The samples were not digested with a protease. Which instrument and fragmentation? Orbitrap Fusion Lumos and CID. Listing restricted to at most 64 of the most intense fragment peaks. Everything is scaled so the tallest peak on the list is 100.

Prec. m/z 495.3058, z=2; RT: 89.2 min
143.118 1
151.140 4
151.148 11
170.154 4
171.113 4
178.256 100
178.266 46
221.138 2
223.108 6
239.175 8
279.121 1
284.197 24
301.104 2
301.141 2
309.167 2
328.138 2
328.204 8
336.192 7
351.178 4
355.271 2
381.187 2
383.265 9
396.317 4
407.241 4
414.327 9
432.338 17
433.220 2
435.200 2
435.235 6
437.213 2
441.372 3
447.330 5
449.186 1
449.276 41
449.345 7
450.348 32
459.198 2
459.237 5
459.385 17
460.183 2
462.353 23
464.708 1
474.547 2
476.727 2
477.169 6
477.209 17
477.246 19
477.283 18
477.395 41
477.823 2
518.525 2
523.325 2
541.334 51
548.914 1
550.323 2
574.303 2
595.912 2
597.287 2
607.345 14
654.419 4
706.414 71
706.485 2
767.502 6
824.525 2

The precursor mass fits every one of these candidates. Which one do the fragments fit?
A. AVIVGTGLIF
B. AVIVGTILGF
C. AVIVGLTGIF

B
Totals of matched b and y ions: 9 for A, 13 for B and 9 for C.

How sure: 99%
Assignments:
223.11,y2 +GF
336.19,y3 +L
449.28,y4 +I
550.32,y5 +T
607.35,y6 +G
706.41,y7 +V
171.11,b2 +AV
284.20,b3 +I
383.27,b4 +V
541.33,b6 +GT
654.42,b7 +I
767.50,b8 +L
824.53,b9 +G
523.33,b6-18
143.12,a2
355.27,a4